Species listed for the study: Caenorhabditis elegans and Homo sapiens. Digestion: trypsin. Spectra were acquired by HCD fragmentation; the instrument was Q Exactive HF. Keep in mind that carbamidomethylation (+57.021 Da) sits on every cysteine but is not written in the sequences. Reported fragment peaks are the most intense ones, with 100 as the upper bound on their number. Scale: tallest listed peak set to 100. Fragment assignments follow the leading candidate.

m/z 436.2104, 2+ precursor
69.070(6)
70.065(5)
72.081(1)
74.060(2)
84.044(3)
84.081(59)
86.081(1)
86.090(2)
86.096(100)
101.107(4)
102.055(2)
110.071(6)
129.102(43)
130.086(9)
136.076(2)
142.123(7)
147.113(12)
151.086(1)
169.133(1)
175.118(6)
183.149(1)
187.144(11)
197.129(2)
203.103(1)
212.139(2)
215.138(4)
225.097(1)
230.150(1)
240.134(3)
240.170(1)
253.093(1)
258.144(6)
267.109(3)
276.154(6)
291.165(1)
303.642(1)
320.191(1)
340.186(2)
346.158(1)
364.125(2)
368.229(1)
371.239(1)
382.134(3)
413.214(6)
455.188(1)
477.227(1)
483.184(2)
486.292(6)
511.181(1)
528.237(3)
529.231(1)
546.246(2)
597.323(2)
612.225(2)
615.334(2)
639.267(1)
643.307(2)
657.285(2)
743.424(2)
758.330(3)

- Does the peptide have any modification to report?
  No, nothing to report.

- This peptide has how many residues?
  Number of residues: 7.

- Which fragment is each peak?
  147.11 y1 +K, 276.15 y2 +E, 413.21 y3 +H, 528.24 y4 +D, 657.29 y5 +E, 758.33 y6 +T, 215.14 b2 +IT, 129.10 y1-H2O, 130.09 y1-NH3, 258.14 y2-H2O, 639.27 y5-H2O, 197.13 b2-H2O, 187.14 a2, 225.10 int DH-CO, 253.09 int DH, 267.11 int HE, 364.13 int EDH-H2O, 382.13 int EDH, 483.18 int TEDH, 511.18 int EDHE, 74.06 Imm-T, 84.04 Imm-E-H2O, 84.08 Imm-K-NH3, 86.10 Imm-L/I, 101.11 Imm-K, 102.06 Imm-E, 110.07 Imm-H

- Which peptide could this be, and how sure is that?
  ITEDHEK
Match probability: 0.99

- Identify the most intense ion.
  m/z 86.096 is identified as Imm-L/I, representing the immonium ion of leucine or isoleucine.